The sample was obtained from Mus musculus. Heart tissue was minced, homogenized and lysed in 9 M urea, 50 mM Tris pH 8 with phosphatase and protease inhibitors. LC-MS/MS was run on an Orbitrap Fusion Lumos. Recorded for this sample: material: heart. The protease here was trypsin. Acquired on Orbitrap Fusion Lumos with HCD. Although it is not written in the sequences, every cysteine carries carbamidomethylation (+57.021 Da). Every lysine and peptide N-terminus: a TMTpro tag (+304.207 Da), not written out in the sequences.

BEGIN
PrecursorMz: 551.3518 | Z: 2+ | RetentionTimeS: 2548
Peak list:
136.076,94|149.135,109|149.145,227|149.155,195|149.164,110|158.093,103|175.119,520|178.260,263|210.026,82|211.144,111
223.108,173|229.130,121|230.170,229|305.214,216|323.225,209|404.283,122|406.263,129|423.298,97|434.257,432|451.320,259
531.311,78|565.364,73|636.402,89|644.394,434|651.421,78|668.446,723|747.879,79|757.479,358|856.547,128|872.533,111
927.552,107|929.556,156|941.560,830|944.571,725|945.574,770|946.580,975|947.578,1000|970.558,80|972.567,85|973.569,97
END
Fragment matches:
mz,ion
668.446,y6
175.119,y1
644.394,b3
434.257,b1
757.479,b4
305.214,intact tag
406.263,a1
856.547,b5
229.130,y2-NH3
158.093,y1-NH3
423.298,internal-PLIV
651.421,y6-NH3
531.311,b2
Interpretation: EPLIVAR - 99%
Modified residues: only the fixed ones
Calculated monoisotopic mass: 1100.6878 Da
Explained intensity: 32%
Bonds covered: 6 of 6
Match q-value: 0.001
Protein match: Probable cysteine--tRNA ligase, mitochondrial (Cars2, Q8BYM8)
Position in protein: 48-54
Measured neutral mass: 1100.689 Da
Order not shown by the fragments: none